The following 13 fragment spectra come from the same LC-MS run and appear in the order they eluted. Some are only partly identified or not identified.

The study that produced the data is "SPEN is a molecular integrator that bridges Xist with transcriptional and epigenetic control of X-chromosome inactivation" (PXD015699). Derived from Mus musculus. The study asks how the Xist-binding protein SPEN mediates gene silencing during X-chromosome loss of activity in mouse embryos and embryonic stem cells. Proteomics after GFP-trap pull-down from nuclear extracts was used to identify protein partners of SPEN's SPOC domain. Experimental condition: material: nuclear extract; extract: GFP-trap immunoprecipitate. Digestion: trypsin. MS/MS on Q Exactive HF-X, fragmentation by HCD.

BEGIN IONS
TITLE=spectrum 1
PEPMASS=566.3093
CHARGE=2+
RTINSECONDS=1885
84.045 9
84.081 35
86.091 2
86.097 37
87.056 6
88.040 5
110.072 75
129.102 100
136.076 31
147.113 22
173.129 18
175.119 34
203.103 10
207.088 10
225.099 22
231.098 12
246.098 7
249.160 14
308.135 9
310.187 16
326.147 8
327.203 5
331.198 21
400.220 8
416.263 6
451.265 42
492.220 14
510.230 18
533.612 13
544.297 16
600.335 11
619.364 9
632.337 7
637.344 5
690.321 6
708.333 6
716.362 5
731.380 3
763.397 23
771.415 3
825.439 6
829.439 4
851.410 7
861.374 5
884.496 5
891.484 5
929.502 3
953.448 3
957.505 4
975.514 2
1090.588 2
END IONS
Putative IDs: no peptide assigned

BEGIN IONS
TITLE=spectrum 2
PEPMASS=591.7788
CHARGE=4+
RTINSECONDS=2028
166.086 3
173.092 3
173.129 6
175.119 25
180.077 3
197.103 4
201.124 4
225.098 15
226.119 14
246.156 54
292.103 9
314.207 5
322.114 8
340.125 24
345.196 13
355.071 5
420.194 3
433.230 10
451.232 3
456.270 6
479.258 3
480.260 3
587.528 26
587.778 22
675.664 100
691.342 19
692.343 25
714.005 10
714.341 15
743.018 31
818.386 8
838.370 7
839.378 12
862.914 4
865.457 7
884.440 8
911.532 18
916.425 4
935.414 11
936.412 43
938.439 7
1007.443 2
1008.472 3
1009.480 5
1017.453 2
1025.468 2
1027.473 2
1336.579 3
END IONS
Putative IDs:
#1 HSDPWGRQDQQQPDRPFNR (90%)
Modified residues: none | Monoisotopic mass: 2363.0904 Da | Bond coverage: 6 of 18
Peak assignments: 175.119 is y1 | 197.103 is a2 | 225.098 is b2 | 226.119 is QP internal | 322.114 is b3-H2O | 340.125 is b3 | 345.196 is y5++ | 451.232 is y7++ | 587.528 is p-NH3++++ | 587.778 is p-NH3++++ isotope | 675.664 is y16+++ | 714.005 is y17+++ | 714.341 is y17+++ isotope | 743.018 is y18+++ | 838.370 is b14++ | 862.914 is y14-NH3++ | 884.440 is y7-NH3

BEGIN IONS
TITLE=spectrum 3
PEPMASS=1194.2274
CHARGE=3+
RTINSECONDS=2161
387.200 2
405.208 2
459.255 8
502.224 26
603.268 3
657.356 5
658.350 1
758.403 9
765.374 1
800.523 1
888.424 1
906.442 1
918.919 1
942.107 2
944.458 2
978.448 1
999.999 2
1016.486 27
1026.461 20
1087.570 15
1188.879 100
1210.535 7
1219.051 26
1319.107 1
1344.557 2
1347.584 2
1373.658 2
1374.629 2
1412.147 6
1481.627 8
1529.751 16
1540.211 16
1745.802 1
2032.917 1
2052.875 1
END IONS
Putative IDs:
#1 TERDTPGHGSGWAETPRTDRGGDSIGETPTPGASK (90%)
Modified residues: none | Monoisotopic mass: 3579.6574 Da | Bond coverage: 13 of 34
Peak assignments: 387.200 is b3 | 459.255 is y5 | 502.224 is b4 | 603.268 is b5 | 657.356 is y7 | 758.403 is y8 | 765.374 is y16++ | 944.458 is y10 | 999.999 is y20++ | 1026.461 is b19++ | 1210.535 is b23-NH3++ | 1219.051 is b23++ | 1319.107 is b25++ | 1373.658 is y15 | 1412.147 is b27++ | 1481.627 is b14 | 1529.751 is y16 | 1540.211 is y31++ | 1745.802 is y18

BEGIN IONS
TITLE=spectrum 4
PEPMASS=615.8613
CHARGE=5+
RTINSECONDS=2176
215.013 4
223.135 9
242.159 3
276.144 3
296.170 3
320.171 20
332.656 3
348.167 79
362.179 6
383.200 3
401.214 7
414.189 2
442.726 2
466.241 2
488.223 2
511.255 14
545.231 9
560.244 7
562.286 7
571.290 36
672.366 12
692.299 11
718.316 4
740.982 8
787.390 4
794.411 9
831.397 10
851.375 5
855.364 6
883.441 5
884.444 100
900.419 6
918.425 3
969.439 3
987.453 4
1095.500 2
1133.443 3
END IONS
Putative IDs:
#1 GSREDFYYDDRNHDGWSHDYDNRR (90%)
Modified residues: none | Monoisotopic mass: 3074.2676 Da | Bond coverage: 7 of 23
Peak assignments: 223.135 is y3++ | 362.179 is y5++ | 488.223 is y7++ | 545.231 is b5 | 692.299 is b6 | 740.982 is y17+++ | 855.364 is b7 | 1133.443 is b9

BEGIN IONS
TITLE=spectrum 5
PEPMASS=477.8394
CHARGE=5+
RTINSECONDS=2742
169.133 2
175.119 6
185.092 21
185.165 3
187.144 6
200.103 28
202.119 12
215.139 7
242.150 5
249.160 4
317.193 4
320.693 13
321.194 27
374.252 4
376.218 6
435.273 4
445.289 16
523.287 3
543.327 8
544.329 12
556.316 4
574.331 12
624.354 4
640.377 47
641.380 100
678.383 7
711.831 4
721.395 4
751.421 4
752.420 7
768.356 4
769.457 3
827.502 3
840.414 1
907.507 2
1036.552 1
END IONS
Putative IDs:
#1 LESVRDKFQETSDEFEAARK (90%)
Modified residues: none | Monoisotopic mass: 2384.1608 Da | Bond coverage: 4 of 19
Peak assignments: 215.139 is a2 | 374.252 is y3 | 445.289 is y4 | 556.316 is y5-H2O | 574.331 is y5 | 721.395 is y6

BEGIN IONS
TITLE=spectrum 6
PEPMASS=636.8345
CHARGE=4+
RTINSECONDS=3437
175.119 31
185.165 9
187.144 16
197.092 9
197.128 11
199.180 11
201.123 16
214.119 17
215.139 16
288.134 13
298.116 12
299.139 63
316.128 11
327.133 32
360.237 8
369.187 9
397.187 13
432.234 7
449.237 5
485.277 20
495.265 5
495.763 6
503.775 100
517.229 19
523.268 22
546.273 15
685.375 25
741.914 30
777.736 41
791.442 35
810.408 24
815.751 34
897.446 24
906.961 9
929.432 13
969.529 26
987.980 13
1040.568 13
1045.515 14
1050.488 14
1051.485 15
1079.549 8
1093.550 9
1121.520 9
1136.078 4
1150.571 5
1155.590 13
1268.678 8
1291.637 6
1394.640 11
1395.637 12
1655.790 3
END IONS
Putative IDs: not identified
A peptide near this m/z would explain some peaks: YYVTIIDAPGHRDFIK (3+, m/z 636.67): 327.133 is b2 | 969.529 is y8 | 1040.568 is y9 | 1093.550 is b10 | 1155.590 is y10 | 1268.678 is y11

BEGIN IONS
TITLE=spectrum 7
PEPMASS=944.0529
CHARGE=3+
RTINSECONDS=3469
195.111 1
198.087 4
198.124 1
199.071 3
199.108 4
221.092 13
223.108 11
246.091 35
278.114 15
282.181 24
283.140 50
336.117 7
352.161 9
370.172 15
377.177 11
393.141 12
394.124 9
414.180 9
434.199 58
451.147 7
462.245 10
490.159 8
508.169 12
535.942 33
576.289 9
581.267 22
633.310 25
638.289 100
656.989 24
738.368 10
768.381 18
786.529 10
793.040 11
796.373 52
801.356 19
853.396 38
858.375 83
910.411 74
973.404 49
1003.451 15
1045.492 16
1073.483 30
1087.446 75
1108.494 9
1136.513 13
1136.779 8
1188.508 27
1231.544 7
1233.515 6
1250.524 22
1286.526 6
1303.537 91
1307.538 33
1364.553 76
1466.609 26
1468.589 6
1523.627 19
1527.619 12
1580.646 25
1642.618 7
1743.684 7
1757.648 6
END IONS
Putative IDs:
#1 R[Methyl]GAYGGGYGGYDDYGGYNDGYGFGSDR (99%)
Modified residues: methylation on R1 | Monoisotopic mass: 2829.1328 Da | Bond coverage: 20 of 26
Peak assignments: 221.092 is YG internal | 278.114 is YN internal | 336.117 is GYD internal | 377.177 is y3 | 393.141 is YND internal | 394.124 is YDD internal | 434.199 is y4 | 451.147 is GYDD internal | 462.245 is b4 | 576.289 is b6 | 581.267 is y5 | 633.310 is b7 | 638.289 is y6 | 768.381 is a8 | 796.373 is b8 | 801.356 is y7 | 853.396 is b9 | 858.375 is y8 | 910.411 is b10 | 973.404 is y9 | 1045.492 is a11 | 1073.483 is b11 | 1087.446 is y10 | 1188.508 is b12 | 1250.524 is y11 | 1286.526 is b13-NH3 | 1303.537 is b13 | 1307.538 is y12 | 1364.553 is y13 | 1466.609 is b14 | 1523.627 is b15 | 1527.619 is y14 | 1580.646 is b16 | 1642.618 is y15 | 1743.684 is b17 | 1757.648 is y16

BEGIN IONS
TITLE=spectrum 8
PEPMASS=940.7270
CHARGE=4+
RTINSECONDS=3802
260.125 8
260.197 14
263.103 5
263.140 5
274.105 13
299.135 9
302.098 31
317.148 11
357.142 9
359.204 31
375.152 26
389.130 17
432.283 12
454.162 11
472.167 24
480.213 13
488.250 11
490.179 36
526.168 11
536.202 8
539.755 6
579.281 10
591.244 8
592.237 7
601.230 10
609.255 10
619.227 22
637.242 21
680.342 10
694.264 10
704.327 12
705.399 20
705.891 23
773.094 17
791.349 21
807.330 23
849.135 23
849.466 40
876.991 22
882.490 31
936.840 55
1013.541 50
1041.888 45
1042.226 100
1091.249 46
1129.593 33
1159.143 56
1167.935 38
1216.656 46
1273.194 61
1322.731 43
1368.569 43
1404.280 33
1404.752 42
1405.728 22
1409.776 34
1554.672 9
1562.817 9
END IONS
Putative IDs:
#1 TSADDFSTQYVLDGSGHILSQKPSHLGQGTTVTALK (90%)
Modified residues: none | Monoisotopic mass: 3758.8751 Da | Bond coverage: 13 of 35
Peak assignments: 260.125 is b3 | 260.197 is y2 | 263.103 is DF internal | 263.140 is YV internal | 274.105 is SAD internal | 299.135 is STQ-H2O internal | 302.098 is ADD internal | 317.148 is STQ internal | 357.142 is b4-H2O | 375.152 is b4 | 389.130 is SADD internal | 432.283 is y4 | 472.167 is b5-H2O | 480.213 is STQY internal | 490.179 is b5 | 609.255 is a6 | 637.242 is b6 | 705.399 is y14++ | 773.094 is y23+++ | 807.330 is b8-H2O | 849.135 is y25+++ | 849.466 is y25+++ isotope | 876.991 is y17++ | 1041.888 is y30+++ | 1042.226 is y30+++ isotope | 1159.143 is y23++ | 1216.656 is y24++ | 1273.194 is y25++ | 1322.731 is y26++ | 1404.280 is y27++ | 1409.776 is y14

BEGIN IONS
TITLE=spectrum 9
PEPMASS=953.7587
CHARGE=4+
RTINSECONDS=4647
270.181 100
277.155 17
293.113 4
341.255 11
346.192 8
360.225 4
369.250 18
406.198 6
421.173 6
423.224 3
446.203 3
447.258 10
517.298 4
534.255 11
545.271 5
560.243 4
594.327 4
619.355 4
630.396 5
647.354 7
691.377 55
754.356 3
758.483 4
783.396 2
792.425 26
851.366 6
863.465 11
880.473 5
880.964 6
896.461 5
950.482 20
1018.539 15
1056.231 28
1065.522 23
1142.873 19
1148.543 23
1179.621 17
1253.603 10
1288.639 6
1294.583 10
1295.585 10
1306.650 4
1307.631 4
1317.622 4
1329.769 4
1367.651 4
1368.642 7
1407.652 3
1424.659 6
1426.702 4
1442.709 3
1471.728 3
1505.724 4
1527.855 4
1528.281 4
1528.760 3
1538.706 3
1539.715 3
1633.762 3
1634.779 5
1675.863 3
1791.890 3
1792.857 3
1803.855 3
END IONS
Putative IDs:
#1 LYEQILAENEKLKAQLHDTNMELTDLKLQLEK (90%)
Modified residues: none | Monoisotopic mass: 3811.0077 Da | Bond coverage: 9 of 31
Peak assignments: 277.155 is b2 | 406.198 is b3 | 517.298 is y4 | 534.255 is b4 | 758.483 is y6 | 1179.621 is b30+++ | 1306.650 is b22++ | 1329.769 is y11 | 1675.863 is y14

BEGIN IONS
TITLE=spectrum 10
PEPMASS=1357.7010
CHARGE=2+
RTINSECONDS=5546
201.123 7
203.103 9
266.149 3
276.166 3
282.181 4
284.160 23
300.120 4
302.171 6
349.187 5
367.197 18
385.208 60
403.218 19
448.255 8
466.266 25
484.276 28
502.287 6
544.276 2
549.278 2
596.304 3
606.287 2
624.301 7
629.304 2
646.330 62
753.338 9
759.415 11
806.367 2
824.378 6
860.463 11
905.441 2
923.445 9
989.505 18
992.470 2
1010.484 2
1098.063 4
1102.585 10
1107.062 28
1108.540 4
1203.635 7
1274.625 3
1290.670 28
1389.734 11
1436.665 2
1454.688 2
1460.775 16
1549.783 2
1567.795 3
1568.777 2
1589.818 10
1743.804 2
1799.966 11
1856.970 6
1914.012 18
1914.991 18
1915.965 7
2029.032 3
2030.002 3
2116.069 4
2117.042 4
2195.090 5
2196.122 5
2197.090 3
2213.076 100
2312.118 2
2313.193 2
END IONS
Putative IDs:
#1 TTVTVPSDGGPIEAVSTIETLPSWTR (99%)
Modified residues: none | Monoisotopic mass: 2713.3810 Da | Bond coverage: 21 of 25
Peak assignments: 201.123 is TV internal | 203.103 is b2 | 276.166 is y2 | 284.160 is b3-H2O | 300.120 is PSD internal | 302.171 is b3 | 385.208 is b4-H2O | 403.218 is b4 | 484.276 is b5-H2O | 502.287 is b5 | 549.278 is y4 | 629.304 is y5-NH3 | 646.330 is y5 | 759.415 is y6 | 860.463 is y7 | 989.505 is y8 | 1102.585 is y9 | 1107.062 is y21++ | 1203.635 is y10 | 1290.670 is y11 | 1389.734 is y12 | 1460.775 is y13 | 1589.818 is y14 | 1799.966 is y16 | 1856.970 is y17 | 1914.012 is y18 | 2029.032 is y19 | 2116.069 is y20 | 2195.090 is y21-H2O

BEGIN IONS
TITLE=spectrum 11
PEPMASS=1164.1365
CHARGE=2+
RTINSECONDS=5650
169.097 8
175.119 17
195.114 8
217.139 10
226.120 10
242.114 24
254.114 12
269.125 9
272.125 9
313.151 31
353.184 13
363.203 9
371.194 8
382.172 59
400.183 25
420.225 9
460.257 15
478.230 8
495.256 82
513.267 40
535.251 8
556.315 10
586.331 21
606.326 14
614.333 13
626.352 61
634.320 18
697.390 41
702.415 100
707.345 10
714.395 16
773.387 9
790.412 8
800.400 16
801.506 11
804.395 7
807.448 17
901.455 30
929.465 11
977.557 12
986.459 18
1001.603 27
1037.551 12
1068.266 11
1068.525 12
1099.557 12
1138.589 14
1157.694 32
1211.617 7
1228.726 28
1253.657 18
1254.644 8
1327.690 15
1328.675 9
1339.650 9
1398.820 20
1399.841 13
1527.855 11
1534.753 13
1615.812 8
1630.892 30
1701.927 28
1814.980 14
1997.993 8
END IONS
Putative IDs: no confident match

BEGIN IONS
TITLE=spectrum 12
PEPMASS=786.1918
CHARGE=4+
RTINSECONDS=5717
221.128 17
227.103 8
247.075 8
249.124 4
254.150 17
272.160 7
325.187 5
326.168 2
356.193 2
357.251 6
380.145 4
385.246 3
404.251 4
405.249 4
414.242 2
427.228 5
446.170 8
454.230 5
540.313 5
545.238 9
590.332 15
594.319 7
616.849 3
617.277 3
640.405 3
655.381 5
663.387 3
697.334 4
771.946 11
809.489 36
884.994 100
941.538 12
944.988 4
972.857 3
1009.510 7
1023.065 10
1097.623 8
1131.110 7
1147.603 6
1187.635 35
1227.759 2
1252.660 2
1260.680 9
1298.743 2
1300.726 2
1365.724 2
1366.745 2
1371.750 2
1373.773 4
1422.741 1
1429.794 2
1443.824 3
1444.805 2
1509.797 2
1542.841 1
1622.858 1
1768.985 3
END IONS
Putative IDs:
#1 LIKDGIQLSEYLPEVTDLLRAEQLGSLK (90%)
Modified residues: none | Monoisotopic mass: 3140.7333 Da | Bond coverage: 10 of 27
Peak assignments: 227.103 is PE internal | 380.145 is SEY internal | 404.251 is y4 | 414.242 is y8-H2O++ | 540.313 is b10-H2O++ | 590.332 is y16+++ | 640.405 is b6 | 771.946 is y14++ | 884.994 is y16++ | 941.538 is y17++ | 1023.065 is y18++ | 1097.623 is b10 | 1131.110 is y20++ | 1187.635 is y21++ | 1227.759 is y11 | 1260.680 is b11 | 1373.773 is b12 | 1443.824 is y13 | 1768.985 is y16

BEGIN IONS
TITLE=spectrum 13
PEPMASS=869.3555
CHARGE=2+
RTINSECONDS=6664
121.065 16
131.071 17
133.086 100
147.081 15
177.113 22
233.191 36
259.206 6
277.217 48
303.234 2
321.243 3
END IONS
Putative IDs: unidentified